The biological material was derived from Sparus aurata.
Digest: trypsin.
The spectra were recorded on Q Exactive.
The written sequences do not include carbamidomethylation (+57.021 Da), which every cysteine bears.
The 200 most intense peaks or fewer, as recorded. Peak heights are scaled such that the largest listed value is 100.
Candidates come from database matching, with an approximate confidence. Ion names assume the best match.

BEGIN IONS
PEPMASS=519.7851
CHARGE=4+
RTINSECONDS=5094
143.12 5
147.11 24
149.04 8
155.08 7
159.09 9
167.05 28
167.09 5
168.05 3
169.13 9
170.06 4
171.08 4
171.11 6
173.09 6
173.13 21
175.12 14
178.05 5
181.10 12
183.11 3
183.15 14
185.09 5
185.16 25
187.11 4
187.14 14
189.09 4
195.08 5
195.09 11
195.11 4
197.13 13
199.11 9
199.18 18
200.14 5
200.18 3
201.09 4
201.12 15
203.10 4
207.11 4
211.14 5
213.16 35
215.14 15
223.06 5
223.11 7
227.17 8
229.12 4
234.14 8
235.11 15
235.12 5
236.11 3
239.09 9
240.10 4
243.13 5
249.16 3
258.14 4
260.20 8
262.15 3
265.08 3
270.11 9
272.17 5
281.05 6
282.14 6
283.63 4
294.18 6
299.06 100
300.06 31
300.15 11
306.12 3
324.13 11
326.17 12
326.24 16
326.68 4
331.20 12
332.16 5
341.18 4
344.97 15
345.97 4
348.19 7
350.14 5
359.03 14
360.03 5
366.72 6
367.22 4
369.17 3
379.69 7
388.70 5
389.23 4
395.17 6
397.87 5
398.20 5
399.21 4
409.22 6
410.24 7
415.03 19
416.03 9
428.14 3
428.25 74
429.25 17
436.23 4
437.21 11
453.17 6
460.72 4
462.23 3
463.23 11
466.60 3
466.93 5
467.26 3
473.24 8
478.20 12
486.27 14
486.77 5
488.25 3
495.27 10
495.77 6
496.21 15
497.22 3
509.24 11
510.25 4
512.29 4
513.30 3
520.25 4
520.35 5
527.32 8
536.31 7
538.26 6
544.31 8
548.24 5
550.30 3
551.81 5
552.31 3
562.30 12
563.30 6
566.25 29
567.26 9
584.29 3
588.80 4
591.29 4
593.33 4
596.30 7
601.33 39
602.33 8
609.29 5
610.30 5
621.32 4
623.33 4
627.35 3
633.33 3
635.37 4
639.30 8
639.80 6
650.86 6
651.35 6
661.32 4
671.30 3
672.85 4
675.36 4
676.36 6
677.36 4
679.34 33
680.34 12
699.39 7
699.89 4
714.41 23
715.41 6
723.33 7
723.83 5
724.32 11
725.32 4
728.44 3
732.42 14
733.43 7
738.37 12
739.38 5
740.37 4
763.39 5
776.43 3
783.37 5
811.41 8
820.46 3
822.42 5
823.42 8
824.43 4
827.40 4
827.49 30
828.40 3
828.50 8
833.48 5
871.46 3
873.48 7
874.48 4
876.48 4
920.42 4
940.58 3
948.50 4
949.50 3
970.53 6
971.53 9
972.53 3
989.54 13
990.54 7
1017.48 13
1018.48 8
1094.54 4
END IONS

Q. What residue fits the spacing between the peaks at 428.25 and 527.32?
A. The distance between the peaks is 99.07, which fits the residue mass of valine (V), 99.07.

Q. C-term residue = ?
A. K, lysine.

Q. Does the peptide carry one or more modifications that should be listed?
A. No, none.

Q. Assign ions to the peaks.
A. 147.11 = y1 +K; 234.14 = y2 +S; 331.20 = y3 +P; 428.25 = y4 +P; 527.32 = y5 +V; 389.23 = y7++ +HL; 989.54 = y9 +PD; 495.27 = y9++; 551.81 = y10++ +L; 650.86 = y12++ +PT; 699.39 = y13++ +P; 466.60 = y13+++; 820.46 = y15++ +EL; 243.13 = b2 +LE; 300.15 = b3 +G; 437.21 = b4 +H; 566.25 = b5 +E; 283.63 = b5++; 679.34 = b6 +L; 388.70 = b7++ +P; 550.30 = b15+++; 410.24 = y4-H2O; 971.53 = y9-H2O; 486.27 = y9-H2O++; 593.33 = y11-H2O++; 282.14 = b3-H2O; 548.24 = b5-H2O; 661.32 = b6-H2O; 379.69 = b7-H2O++; 215.14 = a2; 409.22 = a4; 538.26 = a5; 294.18 = int VPP; 306.12 = int EGH-H2O; 324.13 = int EGH; 350.14 = int PDH; 453.17 = int EGHE; 463.23 = int LPDH; 562.30 = int PDHLV; 621.32 = int PPTLPD; 429.25 = y4 M+1; 466.93 = y13+++ M+1; 467.26 = y13+++ M+2; 486.77 = y9-H2O++ M+1; 495.77 = y9++ M+1; 552.31 = y10++ M+1; 563.30 = int PDHLV M+1; 567.26 = b5 M+1; 680.34 = b6 M+1; 699.89 = y13++ M+1; 972.53 = y9-H2O M+1; 990.54 = y9 M+1

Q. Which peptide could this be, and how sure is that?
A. LEGHELPPTLPDHLVPPSK (prob. 99%)